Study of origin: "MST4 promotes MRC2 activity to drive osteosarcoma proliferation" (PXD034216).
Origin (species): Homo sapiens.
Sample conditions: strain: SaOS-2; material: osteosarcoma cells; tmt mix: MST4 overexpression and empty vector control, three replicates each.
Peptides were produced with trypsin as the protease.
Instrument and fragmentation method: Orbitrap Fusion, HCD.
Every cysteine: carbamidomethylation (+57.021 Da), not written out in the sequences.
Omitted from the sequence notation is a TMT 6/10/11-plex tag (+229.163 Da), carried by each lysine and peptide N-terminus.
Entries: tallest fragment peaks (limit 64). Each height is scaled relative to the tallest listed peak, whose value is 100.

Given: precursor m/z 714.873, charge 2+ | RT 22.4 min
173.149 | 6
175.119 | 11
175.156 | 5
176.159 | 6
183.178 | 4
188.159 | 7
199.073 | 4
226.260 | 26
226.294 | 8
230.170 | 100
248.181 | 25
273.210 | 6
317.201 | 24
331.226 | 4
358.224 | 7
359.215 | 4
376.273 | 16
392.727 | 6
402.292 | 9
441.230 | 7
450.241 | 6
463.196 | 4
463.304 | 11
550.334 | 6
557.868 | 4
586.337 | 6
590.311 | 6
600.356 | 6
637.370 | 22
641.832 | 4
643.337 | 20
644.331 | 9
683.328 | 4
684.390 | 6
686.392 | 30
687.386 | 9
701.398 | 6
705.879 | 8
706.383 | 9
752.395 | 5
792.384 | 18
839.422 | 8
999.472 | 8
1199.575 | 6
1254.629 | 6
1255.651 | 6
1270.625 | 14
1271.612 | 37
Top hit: SICSDSSSK 0.99
Modified residues: only the fixed ones
Bond coverage: 8 of 8
Organism: Homo sapiens
Order not fixed by the main ion series: none
Peak annotations: {"y1": 376.273, "y2": 463.304, "y3": 550.334, "y4": 637.370, "y5": 752.395, "y6": 839.422, "y7": 999.472, "b1": 317.201, "b3": 590.311, "b5": 792.384, "a2": 402.292, "parent-H2O 2+": 705.879, "whole tag": 230.170, "parent-H2O 2+ isotope": 706.383}